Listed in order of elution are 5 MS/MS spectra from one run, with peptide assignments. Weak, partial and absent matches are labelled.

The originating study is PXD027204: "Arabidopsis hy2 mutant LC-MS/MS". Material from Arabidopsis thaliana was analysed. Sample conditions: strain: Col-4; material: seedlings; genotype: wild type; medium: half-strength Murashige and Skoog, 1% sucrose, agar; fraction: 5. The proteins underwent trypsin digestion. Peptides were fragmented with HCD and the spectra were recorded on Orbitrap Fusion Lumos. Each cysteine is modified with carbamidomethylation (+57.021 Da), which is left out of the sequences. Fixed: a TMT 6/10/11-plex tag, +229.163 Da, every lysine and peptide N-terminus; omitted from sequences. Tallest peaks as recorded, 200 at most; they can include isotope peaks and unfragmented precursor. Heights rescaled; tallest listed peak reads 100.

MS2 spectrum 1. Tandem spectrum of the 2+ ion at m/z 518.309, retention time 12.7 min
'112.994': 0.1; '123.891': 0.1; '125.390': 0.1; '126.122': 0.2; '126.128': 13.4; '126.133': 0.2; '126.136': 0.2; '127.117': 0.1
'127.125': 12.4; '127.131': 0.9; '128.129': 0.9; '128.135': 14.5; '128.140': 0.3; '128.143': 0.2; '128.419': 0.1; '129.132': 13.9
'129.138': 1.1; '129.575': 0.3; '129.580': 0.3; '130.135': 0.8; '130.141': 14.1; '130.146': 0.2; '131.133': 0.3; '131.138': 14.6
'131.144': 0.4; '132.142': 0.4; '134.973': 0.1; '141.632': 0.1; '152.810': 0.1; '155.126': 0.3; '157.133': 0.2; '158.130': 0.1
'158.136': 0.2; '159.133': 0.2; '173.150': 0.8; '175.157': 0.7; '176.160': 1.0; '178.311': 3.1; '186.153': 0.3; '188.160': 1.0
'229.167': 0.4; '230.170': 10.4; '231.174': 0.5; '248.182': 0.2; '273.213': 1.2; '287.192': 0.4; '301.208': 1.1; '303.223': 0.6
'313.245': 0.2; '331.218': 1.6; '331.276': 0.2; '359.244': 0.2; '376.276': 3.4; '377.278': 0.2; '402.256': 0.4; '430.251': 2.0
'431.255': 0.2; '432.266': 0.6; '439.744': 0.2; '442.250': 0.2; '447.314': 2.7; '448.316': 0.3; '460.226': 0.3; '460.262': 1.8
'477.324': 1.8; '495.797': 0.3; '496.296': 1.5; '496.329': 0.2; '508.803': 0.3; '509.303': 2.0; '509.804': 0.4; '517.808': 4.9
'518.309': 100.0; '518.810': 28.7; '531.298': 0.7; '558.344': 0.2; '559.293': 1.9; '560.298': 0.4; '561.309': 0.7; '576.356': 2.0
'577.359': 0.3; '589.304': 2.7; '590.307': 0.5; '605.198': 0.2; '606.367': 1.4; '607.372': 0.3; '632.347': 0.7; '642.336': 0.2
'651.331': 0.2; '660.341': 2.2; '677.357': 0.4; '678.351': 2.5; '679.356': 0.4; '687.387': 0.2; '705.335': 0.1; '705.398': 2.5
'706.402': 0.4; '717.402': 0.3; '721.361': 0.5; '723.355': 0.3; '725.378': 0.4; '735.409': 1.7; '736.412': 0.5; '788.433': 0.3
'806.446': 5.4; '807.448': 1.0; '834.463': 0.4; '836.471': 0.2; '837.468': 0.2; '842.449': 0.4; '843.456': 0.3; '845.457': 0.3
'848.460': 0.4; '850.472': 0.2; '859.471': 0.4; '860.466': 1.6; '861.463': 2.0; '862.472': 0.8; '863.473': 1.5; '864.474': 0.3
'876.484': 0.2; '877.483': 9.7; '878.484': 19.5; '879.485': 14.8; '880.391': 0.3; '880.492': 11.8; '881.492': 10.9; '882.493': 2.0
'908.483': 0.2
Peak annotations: y2 (331.218); y3 (432.266); y6 (735.409); b1 (301.208); b2 (402.256); b5 (705.398); y6-H2O (717.402); b5-H2O (687.387); a1 (273.213); precursor-H2O++ (509.303); precursor++ (518.309); cleaved tag (230.170); tag reporter (126.122); tag reporter (126.128); tag reporter (126.133); tag reporter (126.136); tag reporter (127.125); tag reporter (127.131); tag reporter (128.129); tag reporter (128.135); tag reporter (128.140); tag reporter (128.143); tag reporter (129.132); tag reporter (129.138); tag reporter (130.135); tag reporter (130.141); tag reporter (130.146); tag reporter (131.133); tag reporter (131.138); tag reporter (131.144); tag reporter iso1 (132.142); cleaved tag iso1 (231.174); precursor-H2O++ iso1 (509.804); precursor++ iso1 (518.810); b5 iso1 (706.402); y6 iso1 (736.412)
Best match: ATTTTRR
Estimated confidence: 30%
Competing matches: another sequence or form, 70%

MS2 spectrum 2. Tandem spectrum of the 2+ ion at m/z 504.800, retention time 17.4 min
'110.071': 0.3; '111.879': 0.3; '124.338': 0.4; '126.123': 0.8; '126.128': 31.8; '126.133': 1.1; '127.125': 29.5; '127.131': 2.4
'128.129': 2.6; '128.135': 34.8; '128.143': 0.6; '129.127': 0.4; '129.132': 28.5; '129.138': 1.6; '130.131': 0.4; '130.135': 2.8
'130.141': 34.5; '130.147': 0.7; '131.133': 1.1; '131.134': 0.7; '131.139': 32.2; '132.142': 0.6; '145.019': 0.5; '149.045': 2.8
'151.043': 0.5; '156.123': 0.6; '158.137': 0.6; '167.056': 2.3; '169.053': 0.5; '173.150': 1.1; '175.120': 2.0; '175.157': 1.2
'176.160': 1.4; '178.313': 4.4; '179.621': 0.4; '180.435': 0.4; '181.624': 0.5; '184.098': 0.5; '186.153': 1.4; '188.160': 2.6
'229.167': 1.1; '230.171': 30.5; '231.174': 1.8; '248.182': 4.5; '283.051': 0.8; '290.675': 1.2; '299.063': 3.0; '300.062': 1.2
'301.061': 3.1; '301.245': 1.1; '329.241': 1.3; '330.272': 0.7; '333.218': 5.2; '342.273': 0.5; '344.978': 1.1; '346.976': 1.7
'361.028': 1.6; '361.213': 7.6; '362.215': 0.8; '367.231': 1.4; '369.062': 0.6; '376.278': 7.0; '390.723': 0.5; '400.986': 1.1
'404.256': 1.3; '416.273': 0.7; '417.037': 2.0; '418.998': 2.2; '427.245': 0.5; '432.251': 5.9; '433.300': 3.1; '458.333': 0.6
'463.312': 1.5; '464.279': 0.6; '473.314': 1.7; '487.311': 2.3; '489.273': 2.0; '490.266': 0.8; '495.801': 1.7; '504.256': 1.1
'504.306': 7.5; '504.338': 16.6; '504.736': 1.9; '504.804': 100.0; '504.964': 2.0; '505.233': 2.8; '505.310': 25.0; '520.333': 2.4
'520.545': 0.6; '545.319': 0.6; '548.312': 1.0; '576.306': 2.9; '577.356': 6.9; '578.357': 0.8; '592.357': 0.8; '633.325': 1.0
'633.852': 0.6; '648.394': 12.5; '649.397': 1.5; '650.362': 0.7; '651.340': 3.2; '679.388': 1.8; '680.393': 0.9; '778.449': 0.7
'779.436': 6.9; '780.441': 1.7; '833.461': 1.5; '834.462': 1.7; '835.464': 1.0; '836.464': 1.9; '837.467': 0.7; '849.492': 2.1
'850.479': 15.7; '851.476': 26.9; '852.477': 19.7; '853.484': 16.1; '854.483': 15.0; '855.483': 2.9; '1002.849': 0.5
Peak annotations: nothing assigned
Best match: unidentified

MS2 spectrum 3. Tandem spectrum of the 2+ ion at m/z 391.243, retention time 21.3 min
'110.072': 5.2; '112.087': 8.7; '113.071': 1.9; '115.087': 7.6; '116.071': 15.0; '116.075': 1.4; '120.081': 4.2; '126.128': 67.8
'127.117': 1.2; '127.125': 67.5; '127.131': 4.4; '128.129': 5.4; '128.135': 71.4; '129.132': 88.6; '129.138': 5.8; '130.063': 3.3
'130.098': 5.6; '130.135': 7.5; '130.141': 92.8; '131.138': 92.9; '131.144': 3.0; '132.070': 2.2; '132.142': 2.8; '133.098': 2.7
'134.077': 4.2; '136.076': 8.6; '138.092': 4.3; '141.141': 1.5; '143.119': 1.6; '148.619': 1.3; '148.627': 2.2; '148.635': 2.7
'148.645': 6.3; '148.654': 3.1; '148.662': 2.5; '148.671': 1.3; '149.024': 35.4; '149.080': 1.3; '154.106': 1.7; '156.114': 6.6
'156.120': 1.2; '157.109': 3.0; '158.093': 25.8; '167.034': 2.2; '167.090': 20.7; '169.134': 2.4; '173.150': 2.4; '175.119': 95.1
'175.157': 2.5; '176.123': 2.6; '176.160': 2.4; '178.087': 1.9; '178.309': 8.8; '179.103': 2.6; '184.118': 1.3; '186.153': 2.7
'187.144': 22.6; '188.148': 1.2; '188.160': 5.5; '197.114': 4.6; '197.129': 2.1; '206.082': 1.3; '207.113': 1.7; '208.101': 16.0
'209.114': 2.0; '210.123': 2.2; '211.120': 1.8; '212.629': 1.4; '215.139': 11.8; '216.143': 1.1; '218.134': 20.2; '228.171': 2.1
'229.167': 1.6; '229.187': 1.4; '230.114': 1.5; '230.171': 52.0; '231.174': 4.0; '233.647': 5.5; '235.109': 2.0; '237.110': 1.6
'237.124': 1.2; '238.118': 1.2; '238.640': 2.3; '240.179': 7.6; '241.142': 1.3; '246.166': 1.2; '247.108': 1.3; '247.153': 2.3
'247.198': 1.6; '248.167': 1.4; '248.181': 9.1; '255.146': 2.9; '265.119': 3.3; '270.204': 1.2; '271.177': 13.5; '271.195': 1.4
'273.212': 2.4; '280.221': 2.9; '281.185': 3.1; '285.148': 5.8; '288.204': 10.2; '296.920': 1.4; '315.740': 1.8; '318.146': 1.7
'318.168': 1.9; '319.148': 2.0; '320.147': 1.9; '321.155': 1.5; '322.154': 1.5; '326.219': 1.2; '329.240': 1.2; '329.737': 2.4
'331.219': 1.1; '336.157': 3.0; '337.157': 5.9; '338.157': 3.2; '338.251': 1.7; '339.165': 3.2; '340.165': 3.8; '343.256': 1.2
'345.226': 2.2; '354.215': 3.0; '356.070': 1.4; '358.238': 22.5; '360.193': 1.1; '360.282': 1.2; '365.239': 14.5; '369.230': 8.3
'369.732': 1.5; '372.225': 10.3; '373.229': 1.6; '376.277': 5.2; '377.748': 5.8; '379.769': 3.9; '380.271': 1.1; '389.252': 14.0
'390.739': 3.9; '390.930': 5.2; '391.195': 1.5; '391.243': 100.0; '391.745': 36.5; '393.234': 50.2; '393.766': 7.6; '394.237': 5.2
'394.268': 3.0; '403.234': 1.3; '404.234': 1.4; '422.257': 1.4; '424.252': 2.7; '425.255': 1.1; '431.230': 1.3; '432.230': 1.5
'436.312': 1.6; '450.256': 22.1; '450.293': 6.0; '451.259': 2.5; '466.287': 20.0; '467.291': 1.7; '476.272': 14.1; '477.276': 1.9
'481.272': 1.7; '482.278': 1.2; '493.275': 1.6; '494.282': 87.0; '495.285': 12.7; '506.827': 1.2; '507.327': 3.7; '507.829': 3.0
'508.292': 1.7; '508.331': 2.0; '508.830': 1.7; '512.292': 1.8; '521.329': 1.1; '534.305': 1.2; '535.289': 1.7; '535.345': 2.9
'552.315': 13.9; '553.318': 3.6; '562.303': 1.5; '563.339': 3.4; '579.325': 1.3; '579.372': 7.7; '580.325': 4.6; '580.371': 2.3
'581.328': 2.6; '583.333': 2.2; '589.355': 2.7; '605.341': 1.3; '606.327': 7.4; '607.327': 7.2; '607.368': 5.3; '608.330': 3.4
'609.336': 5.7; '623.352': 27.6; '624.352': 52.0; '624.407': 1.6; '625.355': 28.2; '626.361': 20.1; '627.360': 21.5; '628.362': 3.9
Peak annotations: nothing assigned
Best match: unassigned

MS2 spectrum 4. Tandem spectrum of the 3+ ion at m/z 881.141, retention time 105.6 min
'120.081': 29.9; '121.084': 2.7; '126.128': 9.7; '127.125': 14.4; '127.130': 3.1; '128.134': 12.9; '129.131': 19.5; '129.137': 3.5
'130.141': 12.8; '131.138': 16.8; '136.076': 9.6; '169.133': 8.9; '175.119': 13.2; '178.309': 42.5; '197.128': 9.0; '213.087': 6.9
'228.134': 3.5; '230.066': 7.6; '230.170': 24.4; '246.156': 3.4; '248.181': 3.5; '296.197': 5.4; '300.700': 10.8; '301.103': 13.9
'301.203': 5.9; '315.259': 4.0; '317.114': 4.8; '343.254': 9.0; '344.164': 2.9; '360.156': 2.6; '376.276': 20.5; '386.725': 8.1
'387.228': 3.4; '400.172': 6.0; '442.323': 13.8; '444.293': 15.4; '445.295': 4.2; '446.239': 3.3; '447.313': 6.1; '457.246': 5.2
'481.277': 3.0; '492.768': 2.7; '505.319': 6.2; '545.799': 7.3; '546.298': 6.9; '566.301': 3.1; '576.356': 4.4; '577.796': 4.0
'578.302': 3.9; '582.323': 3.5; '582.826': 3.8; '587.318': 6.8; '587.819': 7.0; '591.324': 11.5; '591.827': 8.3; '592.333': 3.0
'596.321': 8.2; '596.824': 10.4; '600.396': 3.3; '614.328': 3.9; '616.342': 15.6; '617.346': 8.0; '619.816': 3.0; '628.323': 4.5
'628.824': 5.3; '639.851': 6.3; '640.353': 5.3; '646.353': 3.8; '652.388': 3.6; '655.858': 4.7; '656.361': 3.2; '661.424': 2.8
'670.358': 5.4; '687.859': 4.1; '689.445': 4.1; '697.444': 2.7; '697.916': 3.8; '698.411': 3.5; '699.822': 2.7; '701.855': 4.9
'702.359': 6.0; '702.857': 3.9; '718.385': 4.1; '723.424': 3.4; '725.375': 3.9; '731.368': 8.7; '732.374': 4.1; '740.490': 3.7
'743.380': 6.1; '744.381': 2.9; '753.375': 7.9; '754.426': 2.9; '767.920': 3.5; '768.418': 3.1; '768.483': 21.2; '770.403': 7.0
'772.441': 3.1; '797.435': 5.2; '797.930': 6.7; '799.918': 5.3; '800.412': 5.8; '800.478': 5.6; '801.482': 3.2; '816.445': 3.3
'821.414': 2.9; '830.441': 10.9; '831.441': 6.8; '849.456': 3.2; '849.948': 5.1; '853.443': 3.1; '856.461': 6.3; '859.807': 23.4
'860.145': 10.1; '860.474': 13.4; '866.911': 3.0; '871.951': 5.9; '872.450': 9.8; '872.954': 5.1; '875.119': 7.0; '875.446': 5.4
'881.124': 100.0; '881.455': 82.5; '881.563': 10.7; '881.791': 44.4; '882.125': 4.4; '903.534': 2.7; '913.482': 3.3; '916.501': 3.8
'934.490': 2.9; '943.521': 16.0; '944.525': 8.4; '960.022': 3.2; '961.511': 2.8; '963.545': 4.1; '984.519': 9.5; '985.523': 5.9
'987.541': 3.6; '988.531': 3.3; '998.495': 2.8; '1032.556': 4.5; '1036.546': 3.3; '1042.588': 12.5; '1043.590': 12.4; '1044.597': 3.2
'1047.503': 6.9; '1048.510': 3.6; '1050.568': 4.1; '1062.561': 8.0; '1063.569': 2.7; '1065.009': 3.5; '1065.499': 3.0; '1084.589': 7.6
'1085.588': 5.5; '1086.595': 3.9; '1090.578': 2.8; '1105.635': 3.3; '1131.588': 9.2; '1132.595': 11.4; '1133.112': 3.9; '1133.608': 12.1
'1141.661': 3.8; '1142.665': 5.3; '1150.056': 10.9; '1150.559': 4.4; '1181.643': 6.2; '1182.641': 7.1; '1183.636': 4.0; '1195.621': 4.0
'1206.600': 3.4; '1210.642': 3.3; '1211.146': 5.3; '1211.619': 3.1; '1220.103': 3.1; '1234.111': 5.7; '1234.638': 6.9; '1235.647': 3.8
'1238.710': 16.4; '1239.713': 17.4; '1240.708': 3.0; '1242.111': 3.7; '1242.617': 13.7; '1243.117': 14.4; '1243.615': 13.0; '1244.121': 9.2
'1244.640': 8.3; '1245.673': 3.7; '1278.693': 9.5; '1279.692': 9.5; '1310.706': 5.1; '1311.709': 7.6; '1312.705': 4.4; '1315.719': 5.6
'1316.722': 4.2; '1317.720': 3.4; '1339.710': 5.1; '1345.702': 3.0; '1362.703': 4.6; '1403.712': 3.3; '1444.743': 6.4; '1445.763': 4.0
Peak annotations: nothing assigned
Best match: unknown
Part of the spectrum fits: RM(ox)PTFFETFPVVLVDGDGIVR [z=3] - y1 (175.119); y4 (444.293); y6 (616.342); y7 (731.368); y8 (830.441); y9 (943.521); y10 (1042.588); y11 (1141.661); y12 (1238.710)

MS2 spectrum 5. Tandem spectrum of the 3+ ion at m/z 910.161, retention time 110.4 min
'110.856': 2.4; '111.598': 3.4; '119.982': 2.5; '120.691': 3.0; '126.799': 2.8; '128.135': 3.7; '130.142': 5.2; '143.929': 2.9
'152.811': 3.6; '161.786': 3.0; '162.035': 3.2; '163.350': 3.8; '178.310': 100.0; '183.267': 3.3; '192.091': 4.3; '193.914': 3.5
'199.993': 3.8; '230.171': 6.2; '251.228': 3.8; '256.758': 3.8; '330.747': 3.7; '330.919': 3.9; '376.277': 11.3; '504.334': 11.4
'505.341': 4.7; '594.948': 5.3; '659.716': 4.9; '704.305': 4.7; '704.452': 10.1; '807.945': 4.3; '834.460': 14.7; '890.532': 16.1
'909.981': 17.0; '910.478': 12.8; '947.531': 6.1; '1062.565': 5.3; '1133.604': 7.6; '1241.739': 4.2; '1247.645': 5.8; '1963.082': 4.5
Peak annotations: y1 (376.277); y2 (504.334); y4 (704.452); y5 (890.532); b5 (834.460); b6 (947.531); b7 (1062.565); b8 (1133.604); b9 (1247.645); cleaved tag (230.171); tag reporter (128.135); tag reporter (130.142); y2 iso1 (505.341)
Best match: IYDNVLDANYDTLVWSLQK
Estimated confidence: 98%
Modifications: only the fixed ones; Theoretical neutral mass: 2727.4525 Da; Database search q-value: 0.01